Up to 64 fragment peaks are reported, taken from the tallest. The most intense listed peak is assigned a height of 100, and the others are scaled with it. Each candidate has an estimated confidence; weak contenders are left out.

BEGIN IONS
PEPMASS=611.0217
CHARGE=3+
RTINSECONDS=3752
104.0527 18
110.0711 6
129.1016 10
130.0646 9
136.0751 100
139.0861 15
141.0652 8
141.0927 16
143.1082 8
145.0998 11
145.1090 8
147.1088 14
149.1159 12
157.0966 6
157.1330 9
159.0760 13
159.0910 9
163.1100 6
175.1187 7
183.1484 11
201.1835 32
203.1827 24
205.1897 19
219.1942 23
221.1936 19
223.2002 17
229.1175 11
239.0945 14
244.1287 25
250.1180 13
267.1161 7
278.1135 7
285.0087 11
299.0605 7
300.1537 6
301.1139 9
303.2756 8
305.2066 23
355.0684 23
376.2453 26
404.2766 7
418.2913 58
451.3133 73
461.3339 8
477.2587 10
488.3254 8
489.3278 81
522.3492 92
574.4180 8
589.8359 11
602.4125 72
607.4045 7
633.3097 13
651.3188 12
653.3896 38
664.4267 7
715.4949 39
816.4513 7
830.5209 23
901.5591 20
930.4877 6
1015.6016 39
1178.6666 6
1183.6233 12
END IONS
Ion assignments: 104.0527 [Imm-M] | 136.0751 [Imm-Y] | 229.1175 [int(LN[Deamidated])] | 250.1180 [int(NY-CO)] | 278.1135 [int(NY)] | 300.1537 [int(LN[Deamidated]A)] | 301.1139 [int(N[Deamidated]AN)] | 418.2913 [b1] | 451.3133 [y1] | 461.3339 [a2] | 489.3278 [b2] | 522.3492 [y2] | 574.4180 [a3] | 602.4125 [b3] | 653.3896 [y3] | 715.4949 [b4] | 816.4513 [y4] | 830.5209 [b5] | 901.5591 [b6] | 930.4877 [y5] | 1015.6016 [b7] | 1178.6666 [b8]
Potential peptides:
  [iTRAQ8plex]-IAILN[Deamidated]ANYMAK[iTRAQ8plex] [99%]
Mods: an iTRAQ 8-plex tag on the N-terminus, deamidation on N5 and an iTRAQ 8-plex tag on K11; Calculated monoisotopic mass: 1830.0535 Da; Error: -5.6 ppm; Intensity explained: 58%; Neutral mass: 1830.043 Da; Residues the ladder does not order: none

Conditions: This one is from Triticum aestivum. Recorded for this sample: strain: near-isogenic line pair qDSI.4B.1-8; material: flag leaf; time: 7 days after anthesis; fraction: 8. Digestion of the proteins employed trypsin. The mass spectrometer used for acquisition was Q Exactive HF.